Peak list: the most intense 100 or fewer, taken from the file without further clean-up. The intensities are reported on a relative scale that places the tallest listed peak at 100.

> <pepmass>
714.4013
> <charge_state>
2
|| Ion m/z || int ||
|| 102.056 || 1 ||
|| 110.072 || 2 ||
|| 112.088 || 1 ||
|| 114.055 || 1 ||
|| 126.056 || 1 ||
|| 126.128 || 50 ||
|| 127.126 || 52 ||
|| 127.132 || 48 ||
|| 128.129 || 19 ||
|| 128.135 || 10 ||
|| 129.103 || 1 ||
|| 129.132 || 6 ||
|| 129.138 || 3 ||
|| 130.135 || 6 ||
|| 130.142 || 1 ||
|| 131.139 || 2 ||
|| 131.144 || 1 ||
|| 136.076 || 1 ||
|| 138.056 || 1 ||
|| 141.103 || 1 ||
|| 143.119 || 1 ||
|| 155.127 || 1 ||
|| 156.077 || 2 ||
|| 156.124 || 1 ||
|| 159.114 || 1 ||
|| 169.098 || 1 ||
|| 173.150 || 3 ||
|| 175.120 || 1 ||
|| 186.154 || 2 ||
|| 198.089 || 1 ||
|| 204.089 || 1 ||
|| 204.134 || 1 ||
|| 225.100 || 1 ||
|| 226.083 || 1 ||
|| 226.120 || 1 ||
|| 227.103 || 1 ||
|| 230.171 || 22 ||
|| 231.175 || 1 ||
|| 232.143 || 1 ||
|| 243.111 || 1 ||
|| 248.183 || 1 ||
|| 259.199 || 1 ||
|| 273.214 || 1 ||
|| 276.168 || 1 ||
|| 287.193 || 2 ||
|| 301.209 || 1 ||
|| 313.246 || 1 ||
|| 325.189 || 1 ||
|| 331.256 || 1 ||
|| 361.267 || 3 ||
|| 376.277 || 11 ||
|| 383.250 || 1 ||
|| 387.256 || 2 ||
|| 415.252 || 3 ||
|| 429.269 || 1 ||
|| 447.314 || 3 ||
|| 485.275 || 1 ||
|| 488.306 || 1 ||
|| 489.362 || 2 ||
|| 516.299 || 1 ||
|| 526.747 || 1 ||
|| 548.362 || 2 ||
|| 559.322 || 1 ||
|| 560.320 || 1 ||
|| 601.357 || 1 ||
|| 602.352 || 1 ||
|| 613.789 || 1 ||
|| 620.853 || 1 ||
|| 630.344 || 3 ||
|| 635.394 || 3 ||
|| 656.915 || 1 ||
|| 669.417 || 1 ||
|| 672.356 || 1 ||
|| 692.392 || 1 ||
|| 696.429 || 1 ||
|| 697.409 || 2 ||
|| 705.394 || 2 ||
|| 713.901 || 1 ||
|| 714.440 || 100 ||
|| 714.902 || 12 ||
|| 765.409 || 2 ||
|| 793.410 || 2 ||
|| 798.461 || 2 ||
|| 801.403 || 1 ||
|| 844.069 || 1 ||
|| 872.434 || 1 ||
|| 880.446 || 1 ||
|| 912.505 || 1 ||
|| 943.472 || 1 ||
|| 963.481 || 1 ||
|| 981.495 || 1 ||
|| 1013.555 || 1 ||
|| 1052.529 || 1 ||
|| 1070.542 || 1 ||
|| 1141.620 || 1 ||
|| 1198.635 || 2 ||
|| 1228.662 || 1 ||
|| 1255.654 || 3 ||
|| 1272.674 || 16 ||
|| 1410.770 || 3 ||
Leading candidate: (tmt)-GQTNYSTAK(tmt) (near certain, 99%)
Modified residues: a TMT 6/10/11-plex tag on the N-terminus and a TMT 6/10/11-plex tag on K9
Chemical formula: C56[13C]8H104N14[15N]2O20
Precursor error: +4.1 ppm
Explained intensity: 59%
Backbone bonds with an ion: 8 of 8
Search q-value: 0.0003
Organism: Cupriavidus necator
Precursor neutral mass: 1426.788 Da
Specificity: one end was not made by the enzyme
Residues whose order the peaks leave open: none
Annotated peaks:
tag reporter: 126.128
tag reporter: 127.126
tag reporter: 127.132
tag reporter: 128.129
tag reporter: 128.135
tag reporter: 129.132
tag reporter: 129.138
tag reporter: 130.135
tag reporter: 130.142
tag reporter: 131.139
tag reporter: 131.144
imm(Y): 136.076
tag ion: 230.171
tag ion M+1: 231.175
a1: 259.199
b1: 287.193
y1: 376.277
a2: 387.256
b2: 415.252
y2: 447.314
a3: 488.306
b3: 516.299
y3: 548.362
a4: 602.352
b4: 630.344
y4: 635.394
prec-H2O++: 705.394
a5: 765.409
b5: 793.410
y5: 798.461
b6: 880.446
y6: 912.505
b7-H2O: 963.481
b7: 981.495
y7: 1013.555
b8: 1052.529
y8: 1141.620

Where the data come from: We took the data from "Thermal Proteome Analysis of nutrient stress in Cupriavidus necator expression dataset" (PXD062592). Organism: Cupriavidus necator H16. Recorded for this sample: strain: H16; material: cells. The protease here was trypsin. Mass spectrometer used: Q Exactive. These are deconvoluted peaks, so an ion of higher charge, the precursor included, can appear at its 1+ m/z.